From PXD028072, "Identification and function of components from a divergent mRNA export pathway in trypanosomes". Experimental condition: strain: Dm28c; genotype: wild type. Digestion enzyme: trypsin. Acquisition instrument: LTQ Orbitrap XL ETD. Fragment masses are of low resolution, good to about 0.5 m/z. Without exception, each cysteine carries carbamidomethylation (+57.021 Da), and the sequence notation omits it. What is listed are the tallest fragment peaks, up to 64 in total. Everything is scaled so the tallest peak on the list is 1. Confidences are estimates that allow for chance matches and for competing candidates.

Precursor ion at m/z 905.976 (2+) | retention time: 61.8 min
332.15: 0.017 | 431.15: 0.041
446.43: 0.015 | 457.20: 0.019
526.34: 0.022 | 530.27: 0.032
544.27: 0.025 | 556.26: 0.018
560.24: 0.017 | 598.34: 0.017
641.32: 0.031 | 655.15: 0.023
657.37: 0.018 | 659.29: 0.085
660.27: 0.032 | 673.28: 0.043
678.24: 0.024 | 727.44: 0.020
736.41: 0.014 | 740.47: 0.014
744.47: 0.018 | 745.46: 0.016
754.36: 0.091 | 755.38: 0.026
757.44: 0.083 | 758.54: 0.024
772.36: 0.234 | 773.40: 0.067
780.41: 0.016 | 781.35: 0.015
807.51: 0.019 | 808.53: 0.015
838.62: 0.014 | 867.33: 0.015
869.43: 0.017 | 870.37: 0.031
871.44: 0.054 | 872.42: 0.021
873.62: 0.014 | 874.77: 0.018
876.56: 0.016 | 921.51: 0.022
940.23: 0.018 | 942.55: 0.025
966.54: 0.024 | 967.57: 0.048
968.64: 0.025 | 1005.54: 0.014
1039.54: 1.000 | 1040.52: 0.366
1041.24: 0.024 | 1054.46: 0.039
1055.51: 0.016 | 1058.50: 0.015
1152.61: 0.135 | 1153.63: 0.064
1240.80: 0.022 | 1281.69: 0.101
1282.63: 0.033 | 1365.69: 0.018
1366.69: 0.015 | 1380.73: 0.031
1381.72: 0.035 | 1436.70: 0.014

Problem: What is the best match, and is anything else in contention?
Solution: DSEVVELPANPTLADLK (almost certain, 99%)

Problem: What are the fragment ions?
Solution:
757.44: y7
871.44: y8 +N
942.55: y9 +A
1039.54: y10 +P
1152.61: y11 +L
1281.69: y12 +E
1380.73: y13 +V
431.15: b4
530.27: b5 +V
659.29: b6 +E
772.36: b7 +L
869.43: b8 +P
1054.46: b10 +AN
1365.69: b13 +PTL
1436.70: b14 +A
754.36: b7-H2O
755.38: b7-H2O isotope
758.54: y7 isotope
773.40: b7 isotope
872.42: y8 isotope
1040.52: y10 isotope
1055.51: b10 isotope
1153.63: y11 isotope
1282.63: y12 isotope
1366.69: b13 isotope

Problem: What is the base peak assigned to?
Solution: The annotation at m/z 1039.54 is y10, which stands for the last 10 residues (PANPTLADLK), charge 1+.

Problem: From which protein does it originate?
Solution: Putative 3-oxo-5-alpha-steroid 4-dehydrogenase (C4B63_11g67, A0A2V2VWH9), residues 67 to 83 (not unique: other genes encoding it, 3).